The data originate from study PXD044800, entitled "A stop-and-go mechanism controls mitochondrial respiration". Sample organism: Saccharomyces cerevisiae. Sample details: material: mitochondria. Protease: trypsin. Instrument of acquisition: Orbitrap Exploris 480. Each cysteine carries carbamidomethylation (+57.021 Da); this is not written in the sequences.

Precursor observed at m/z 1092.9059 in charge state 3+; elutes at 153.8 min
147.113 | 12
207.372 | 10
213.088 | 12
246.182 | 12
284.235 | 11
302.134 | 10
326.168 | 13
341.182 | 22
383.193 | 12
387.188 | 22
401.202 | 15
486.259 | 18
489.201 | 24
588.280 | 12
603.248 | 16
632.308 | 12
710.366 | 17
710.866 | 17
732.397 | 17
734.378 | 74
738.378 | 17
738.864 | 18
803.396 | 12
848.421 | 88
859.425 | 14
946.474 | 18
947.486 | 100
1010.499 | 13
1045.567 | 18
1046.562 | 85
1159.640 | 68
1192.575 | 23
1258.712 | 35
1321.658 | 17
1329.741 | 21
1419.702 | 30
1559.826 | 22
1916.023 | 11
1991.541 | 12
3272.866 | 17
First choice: ESGIVSTGNTFVAGVGAGITEAVLVVNPM(+31.99)EVVK, 40%
Measured neutral mass: 3275.696 Da
Ions assigned: 147.113: y1, 246.182: y2, 302.134: internal TEA, 387.188: b4, 401.202: internal GITE, 486.259: b5, 489.201: internal PM(+31.99)EV, 734.378: y6, 848.421: y7, 947.486: y8, 1046.562: y9, 1159.640: y10, 1192.575: b12, 1258.712: y11, 1329.741: y12, 1419.702: b15, 1559.826: y14